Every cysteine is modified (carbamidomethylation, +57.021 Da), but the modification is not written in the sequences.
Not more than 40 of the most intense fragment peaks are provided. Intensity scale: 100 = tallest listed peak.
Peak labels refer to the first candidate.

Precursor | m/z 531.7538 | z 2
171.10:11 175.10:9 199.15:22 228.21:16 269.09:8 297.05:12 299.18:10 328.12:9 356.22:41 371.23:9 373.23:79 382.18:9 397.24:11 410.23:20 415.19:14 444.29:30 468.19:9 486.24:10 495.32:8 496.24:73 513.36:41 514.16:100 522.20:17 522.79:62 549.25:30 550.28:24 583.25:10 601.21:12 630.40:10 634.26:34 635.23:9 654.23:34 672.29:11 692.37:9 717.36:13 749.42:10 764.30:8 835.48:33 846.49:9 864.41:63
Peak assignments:
175.10: y1 +R
373.23: y3 +PT
444.29: y4 +A
630.40: y6 +VS
717.36: y7 +S
846.49: y8 +E
199.15: b2-H2O
328.12: b3-H2O
415.19: b4-H2O
601.21: b6-H2O
672.29: b7-H2O
522.79: parent-H2O(2+)
Rank 1: ESESVSAPTR - 99%
Modifications: none
Molecular formula: C42H71N13O19
Bond coverage: 6 of 9
Protein: Uncharacterized protein (AB1Y20_001442, A0AB34K8E6)
Protein positions: 65-74
Protein's organism: Prymnesium parvum
Observed mass: 1061.493 Da

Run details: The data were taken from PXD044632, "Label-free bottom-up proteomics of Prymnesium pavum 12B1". organism=Prymnesium parvum. Sample details: strain: 12B1; material: lyophilized cell pellet; extract: tryptic peptides (urea/SDS lysate). Protein digestion was performed with trypsin. Acquired on Orbitrap Fusion with CID. Expect fragment mass errors of up to 0.5 m/z.